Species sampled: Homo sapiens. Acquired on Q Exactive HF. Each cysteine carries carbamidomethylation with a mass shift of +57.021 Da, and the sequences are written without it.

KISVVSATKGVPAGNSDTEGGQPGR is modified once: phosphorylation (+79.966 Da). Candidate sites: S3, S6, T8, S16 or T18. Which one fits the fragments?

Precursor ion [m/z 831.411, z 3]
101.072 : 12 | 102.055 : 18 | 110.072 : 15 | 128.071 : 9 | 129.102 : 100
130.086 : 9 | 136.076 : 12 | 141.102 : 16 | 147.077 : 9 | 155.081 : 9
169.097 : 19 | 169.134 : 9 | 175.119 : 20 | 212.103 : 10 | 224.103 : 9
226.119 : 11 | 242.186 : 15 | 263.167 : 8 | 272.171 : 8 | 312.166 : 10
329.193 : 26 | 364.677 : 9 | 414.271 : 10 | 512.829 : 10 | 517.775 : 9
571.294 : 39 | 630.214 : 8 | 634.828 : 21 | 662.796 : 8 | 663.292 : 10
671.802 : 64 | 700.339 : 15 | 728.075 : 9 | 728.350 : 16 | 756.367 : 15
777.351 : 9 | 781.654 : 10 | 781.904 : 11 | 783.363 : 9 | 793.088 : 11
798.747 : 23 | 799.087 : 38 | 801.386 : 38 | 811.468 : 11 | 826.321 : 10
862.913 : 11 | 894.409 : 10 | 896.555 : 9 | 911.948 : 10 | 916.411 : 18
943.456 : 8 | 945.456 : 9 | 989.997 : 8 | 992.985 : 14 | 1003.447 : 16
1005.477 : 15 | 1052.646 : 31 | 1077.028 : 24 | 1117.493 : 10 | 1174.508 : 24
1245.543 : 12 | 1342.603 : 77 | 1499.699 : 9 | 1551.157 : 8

site: S3 | peptide: KIS[Phospho]VVSATKGVPAGNSDTEGGQPGR. The signal assigned to y20^2 at 943.456 and y21^2 at 992.985 is compatible with S3 and not with S6. The ion evidence from y20^2 at 943.456 and y21^2 at 992.985 matches a modified S3 and not a modification on T8. y14^2 at 671.802, y12 at 1174.508 and y14 at 1342.603 can be explained by S3 but not by S16.

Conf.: 0.95
Fragment matches: 175.119 y1 | 329.193 y3 | 571.294 y6 | 700.339 y7 | 801.386 y8 | 916.411 y9 | 1003.447 y10 | 1117.493 y11 | 1174.508 y12 | 1245.543 y13 | 1342.603 y14 | 671.802 y14^2 | 943.456 y20^2 | 992.985 y21^2 | 242.186 b2 | 312.166 y3-17 | 662.796 y14-18^2 | 663.292 y14-17^2 | 1077.028 y23-98^2 | 896.555 b9-98 | 517.775 b10-17^2 | 1052.646 b11-98 | 798.747 parent-98^3 | 141.102 int(PA-28) | 155.081 int(PG) | 169.097 int(PA) | 226.119 int(QP) | 101.072 Imm-Q | 102.055 Imm-E | 799.087 parent-98^3 M+1